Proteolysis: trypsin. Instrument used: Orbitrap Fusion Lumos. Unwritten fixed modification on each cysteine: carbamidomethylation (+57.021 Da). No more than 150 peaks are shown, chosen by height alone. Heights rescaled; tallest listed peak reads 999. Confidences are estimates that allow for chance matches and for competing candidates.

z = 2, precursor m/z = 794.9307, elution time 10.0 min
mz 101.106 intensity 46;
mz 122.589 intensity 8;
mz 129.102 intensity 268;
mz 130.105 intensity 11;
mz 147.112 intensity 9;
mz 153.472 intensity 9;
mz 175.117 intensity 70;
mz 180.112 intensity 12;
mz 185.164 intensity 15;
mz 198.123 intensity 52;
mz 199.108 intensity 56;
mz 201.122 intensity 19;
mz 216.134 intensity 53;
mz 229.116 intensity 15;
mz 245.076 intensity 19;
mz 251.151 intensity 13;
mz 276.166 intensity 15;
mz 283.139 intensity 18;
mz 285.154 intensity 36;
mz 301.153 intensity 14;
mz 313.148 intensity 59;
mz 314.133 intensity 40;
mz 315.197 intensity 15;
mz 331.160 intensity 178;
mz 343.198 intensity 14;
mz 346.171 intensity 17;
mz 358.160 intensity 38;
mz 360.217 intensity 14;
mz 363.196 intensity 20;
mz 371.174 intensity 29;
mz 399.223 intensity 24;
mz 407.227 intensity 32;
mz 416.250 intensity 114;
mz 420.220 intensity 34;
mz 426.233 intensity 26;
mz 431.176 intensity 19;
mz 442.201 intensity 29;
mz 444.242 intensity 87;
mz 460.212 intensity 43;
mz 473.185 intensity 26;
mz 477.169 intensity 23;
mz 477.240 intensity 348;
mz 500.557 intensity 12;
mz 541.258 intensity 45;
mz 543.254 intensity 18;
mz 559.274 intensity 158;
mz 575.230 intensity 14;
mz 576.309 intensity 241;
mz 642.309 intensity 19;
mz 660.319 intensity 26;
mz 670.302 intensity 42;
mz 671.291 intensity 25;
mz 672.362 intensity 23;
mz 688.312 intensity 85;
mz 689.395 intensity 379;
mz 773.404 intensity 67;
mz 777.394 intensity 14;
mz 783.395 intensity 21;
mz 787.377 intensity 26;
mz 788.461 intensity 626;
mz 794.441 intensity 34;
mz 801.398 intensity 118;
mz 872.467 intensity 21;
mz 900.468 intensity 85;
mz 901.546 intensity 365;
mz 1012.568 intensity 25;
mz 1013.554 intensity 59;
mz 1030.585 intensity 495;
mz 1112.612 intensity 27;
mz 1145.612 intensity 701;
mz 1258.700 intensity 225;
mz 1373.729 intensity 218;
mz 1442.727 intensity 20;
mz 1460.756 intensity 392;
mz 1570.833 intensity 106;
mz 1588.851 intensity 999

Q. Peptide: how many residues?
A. 15 residues long.

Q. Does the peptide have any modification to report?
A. No, none.

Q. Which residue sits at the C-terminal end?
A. Arginine, R.

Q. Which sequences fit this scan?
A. KSDIDEIVLVGGSTR, 99%

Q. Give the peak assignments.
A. y1 175.12, y2 276.17, y3 363.20, y4 420.22, y5 477.24, y6 576.31, y7 689.40, y8 788.46, y9 901.55, y10 1030.59, y11 1145.61, y12 1258.70, y13 1373.73, y14 1460.76, b2 216.13, b3 331.16, b4 444.24, b5 559.27, b6 688.31, b7 801.40, b8 900.47, b9 1013.55, b10 1112.61, y3-NH3 346.17, y5-NH3 460.21, y7-NH3 672.36, y10-H2O 1012.57, y14-H2O 1442.73, b2-H2O 198.12, b2-NH3 199.11, b3-H2O 313.15, b3-NH3 314.13, b4-H2O 426.23, b5-H2O 541.26, b6-H2O 670.30, b6-NH3 671.29, b7-H2O 783.40, a1 101.11, a4 416.25, a6 660.32, a7 773.40, a8 872.47, parent 1588.85, DI-CO internal 201.12, DI internal 229.12, DE internal 245.08, IDE internal 358.16, SDID internal 431.18, DIDE internal 473.19

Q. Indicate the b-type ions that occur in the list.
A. b2, b3, b4, b5, b6, b7, b8, b9 and b10.

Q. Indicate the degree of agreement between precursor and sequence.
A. Theoretical m/z 794.9307; mass error 0.0 ppm.